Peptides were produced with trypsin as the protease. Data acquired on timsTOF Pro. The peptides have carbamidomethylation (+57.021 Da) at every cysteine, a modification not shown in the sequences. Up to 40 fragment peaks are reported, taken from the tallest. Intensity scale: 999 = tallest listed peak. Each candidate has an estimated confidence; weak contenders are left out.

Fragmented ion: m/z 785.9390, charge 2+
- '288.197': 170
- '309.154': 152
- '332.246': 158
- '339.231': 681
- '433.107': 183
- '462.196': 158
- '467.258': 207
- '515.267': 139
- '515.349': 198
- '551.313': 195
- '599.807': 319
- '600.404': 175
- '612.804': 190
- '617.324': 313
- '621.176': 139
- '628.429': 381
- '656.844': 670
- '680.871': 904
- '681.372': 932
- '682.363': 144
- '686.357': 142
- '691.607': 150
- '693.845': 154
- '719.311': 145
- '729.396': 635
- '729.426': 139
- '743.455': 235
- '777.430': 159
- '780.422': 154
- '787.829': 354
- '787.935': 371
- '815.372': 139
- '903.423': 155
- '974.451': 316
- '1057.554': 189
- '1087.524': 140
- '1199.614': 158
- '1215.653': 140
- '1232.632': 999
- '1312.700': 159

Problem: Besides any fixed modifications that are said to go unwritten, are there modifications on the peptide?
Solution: No, none.

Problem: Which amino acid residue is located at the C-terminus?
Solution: K (lysine).

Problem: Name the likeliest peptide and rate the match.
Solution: LPKPDYNDLLAAIK (prob. 0.99)

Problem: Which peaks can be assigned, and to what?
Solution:
339.23	b(3)
515.35	y(5)
551.31	b(5)
628.43	y(6)
680.87	y(12)++
681.37	y(12)++ isotope
729.40	y(13)++
743.46	y(7)
777.43	precursor-NH3++
1232.63	y(11)

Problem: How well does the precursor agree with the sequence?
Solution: The theoretical m/z is 785.9456, which gives an error of -8.4 ppm.

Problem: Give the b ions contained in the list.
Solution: b3 and b5.

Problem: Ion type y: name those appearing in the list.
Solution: y5, y6, y7, y11, y12 and y13.

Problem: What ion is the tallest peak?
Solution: The ion y(11) accounts for m/z 1232.632: the last 11 residues (PDYNDLLAAIK), charge 1+.